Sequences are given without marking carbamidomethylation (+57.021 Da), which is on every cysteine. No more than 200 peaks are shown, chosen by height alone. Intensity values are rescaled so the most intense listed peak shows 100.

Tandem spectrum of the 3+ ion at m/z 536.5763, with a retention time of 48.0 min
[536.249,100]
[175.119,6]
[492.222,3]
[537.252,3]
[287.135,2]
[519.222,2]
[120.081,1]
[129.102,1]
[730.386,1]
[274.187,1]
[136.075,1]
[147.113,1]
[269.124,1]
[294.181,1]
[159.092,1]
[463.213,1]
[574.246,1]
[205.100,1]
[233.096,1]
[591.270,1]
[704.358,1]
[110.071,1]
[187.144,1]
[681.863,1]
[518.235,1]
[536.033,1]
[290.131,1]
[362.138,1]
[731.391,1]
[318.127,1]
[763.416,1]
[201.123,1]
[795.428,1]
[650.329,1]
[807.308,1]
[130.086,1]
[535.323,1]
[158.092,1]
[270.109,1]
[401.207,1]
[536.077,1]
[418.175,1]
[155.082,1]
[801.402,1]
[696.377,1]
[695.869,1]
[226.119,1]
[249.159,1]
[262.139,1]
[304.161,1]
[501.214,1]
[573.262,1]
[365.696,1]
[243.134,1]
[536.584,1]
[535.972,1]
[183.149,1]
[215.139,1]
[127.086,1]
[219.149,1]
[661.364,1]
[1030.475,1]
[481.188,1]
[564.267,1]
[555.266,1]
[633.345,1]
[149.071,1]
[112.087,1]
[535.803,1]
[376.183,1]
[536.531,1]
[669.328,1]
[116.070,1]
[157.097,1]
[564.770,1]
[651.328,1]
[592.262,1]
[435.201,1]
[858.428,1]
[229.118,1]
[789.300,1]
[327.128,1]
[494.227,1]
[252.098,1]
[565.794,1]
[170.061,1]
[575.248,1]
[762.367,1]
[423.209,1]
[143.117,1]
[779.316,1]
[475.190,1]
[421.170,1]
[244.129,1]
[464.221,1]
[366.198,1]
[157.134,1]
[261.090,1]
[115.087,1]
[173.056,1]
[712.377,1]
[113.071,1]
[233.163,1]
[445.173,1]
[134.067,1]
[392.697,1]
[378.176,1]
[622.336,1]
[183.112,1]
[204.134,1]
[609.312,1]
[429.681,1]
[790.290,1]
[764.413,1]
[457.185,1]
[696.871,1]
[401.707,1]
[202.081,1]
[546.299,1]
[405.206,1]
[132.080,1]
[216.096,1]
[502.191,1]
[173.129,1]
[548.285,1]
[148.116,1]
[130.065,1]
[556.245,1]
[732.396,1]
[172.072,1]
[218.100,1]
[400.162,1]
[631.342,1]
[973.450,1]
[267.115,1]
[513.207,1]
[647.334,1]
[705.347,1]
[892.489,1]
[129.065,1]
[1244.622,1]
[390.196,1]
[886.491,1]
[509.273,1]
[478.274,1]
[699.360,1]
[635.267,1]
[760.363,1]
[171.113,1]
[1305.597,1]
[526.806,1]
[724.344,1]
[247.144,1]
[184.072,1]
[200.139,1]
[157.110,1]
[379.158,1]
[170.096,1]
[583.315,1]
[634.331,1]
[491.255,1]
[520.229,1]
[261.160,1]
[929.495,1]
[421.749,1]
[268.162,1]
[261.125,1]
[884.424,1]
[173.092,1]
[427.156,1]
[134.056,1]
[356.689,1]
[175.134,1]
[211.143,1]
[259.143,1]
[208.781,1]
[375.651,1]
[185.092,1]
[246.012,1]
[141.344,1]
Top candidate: WMYPGDGPLQSNDK
Reliability: 99%
Modifications: none
Molecular formula: C71H102N18O23S
Monoisotopic mass: 1606.7086 Da
Share of listed intensity explained: 11%
Cleavages seen: 12 of 13
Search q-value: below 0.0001
Precursor neutral mass: 1606.707 Da
Residues whose order the peaks leave open: W1-M2
Annotated peaks: y(1)-H2O at 129.102; y(1)-NH3 at 130.086; Y immonium at 136.075; y(1) at 147.113; y(1) M+1 at 148.116; W immonium at 159.092; y(2)-H2O at 244.129; y(2) at 262.139; internal GPL at 268.162; internal PGD at 270.109; y(5)-H2O(2+) at 287.135; a(2) at 290.131; b(2) at 318.127; internal PGDG at 327.128; y(3) at 376.183; y(7)-NH3(2+) at 392.697; y(7)(2+) at 401.207; y(7)(2+) M+1 at 401.707; y(4) at 463.213; y(4) M+1 at 464.221; b(3) at 481.188; y(11)-H2O(2+) at 555.266; y(11)(2+) at 564.267; y(11)(2+) M+1 at 564.770; y(5)-H2O at 573.262; y(5)-NH3 at 574.246; y(5)-NH3 M+1 at 575.248; y(5) at 591.270; b(5) at 635.267; y(6) at 704.358; a(7) at 779.316; b(7)-H2O at 789.300; y(7) at 801.402; b(7) at 807.308; y(8) at 858.428; y(9) at 973.450; y(10) at 1030.475

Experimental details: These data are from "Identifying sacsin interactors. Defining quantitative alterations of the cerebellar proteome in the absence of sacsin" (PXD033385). Organisms in this study: Homo sapiens and Mus musculus. Sample details: strain: C57BL/6; material: cerebellum; genotype: Sacs knockout; extract: whole tissue lysate (8 M urea); method: Orbitrap Exploris 480. Protease: trypsin. Fragmentation was done with HCD.